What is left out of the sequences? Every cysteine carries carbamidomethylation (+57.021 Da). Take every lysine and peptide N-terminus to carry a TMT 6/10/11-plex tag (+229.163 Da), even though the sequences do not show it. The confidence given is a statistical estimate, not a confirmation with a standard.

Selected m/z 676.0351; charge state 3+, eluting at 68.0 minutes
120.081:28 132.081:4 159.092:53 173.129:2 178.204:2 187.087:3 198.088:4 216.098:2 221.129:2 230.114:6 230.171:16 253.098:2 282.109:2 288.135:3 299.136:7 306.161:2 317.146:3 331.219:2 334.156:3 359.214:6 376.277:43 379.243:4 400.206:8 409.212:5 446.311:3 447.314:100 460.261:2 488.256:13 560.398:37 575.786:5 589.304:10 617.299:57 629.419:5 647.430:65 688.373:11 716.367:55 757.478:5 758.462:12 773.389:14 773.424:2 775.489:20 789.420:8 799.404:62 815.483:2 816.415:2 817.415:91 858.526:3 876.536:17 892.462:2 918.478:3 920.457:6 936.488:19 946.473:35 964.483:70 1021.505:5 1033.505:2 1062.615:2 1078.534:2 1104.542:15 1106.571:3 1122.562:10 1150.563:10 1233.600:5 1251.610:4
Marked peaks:
ion	m/z
y1	376.277
y2	447.314
y3	560.398
y4	647.430
y5	775.489
y6	876.536
y7	1062.615
b1	359.214
b2	488.256
b3	617.299
b4	716.367
b5	817.415
b6	964.483
b7	1150.563
b8	1251.610
y4-H2O	629.419
y5-H2O	757.478
y5-NH3	758.462
y5-H2O++	379.243
y6-H2O	858.526
b5-H2O	799.404
b6-H2O	946.473
b8-H2O	1233.600
a1	331.219
a2	460.261
a3	589.304
a4	688.373
a5	789.420
a6	936.488
a7	1122.562
int QS-H2O	198.088
int QS	216.098
int TQ	230.114
int WT	288.135
int TQS-H2O	299.136
int FW-CO	306.161
int TQS	317.146
int FW	334.156
imm F	120.081
imm W	159.092
whole tag	230.171
Likeliest peptide: EEEVTFWTQSLAK, probability 99%
Intensity explained: 90% | Backbone bonds with an ion: 12 of 12 | From protein: Carboxylesterase 1F (Ces1f, Q91WU0) | Observed mass: 2025.083 Da

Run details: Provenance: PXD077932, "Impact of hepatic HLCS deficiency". Material from Mus musculus was analysed. The sample: run type: fraction series; material: liver; genotype: Hlcs floxed; time: 24 h fasted; tmt mix: eGFP-injected control and iCre-injected Hlcs liver knockout; fraction: 5. Proteolytic enzyme: trypsin. Fragmentation by HCD; spectra measured on Orbitrap Fusion Lumos.